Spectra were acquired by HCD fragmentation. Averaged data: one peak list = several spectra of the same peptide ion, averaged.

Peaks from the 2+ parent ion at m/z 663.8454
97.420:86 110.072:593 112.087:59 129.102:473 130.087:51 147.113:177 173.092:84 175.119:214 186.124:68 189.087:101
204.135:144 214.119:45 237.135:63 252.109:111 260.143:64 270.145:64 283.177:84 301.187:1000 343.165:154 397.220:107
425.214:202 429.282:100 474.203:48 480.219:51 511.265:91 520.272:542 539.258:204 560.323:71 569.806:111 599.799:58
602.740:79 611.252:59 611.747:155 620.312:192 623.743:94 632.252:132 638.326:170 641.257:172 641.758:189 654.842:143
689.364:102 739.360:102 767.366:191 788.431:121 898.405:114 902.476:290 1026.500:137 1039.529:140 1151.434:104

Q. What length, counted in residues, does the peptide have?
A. The peptide is 12 residues long.

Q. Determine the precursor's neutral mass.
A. Multiplying (m/z − 1.00728) by 2 gives a neutral mass of 1325.676 Da.

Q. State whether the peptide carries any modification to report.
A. None.

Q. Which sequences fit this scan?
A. STVHNVEMKPGK
Estimated probability: 99%

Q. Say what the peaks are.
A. 301.187 = y3; 110.072 = Imm-H; 520.272 = y9(2+); 129.102 = y1-H2O; 902.476 = y8; 539.258 = b5; 425.214 = b4; 767.366 = b7; 147.113 = y1; 638.326 = b6; 343.165 = int NVE; 204.135 = y2; 654.842 = prec-H2O(2+); 1039.529 = y9; 1026.500 = b9; 788.431 = y7; 898.405 = b8; 252.109 = int HN; 569.806 = y10(2+); 397.220 = a4; 689.364 = y6; 189.087 = b2; 429.282 = y4; 511.265 = y9-H2O(2+); 283.177 = y3-H2O; 560.323 = y5; 186.124 = y2-H2O; 260.143 = int MK; 270.145 = b3-H2O; 237.135 = int VH; 480.219 = int HNVE; 130.087 = y1-NH3; 474.203 = int NVEM; 214.119 = int NV

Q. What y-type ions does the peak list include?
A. y1, y2, y3, y4, y5, y6, y7, y8, y9 and y10.

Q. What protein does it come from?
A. Large ribosomal subunit protein uL2 (rplB, P60422), residues 139 to 150.

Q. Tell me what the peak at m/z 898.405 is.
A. The ion b8 gives the peak at m/z 898.405; it corresponds to the first 8 residues (STVHNVEM), charge 1+.

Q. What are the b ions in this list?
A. b2, b4, b5, b6, b7, b8 and b9.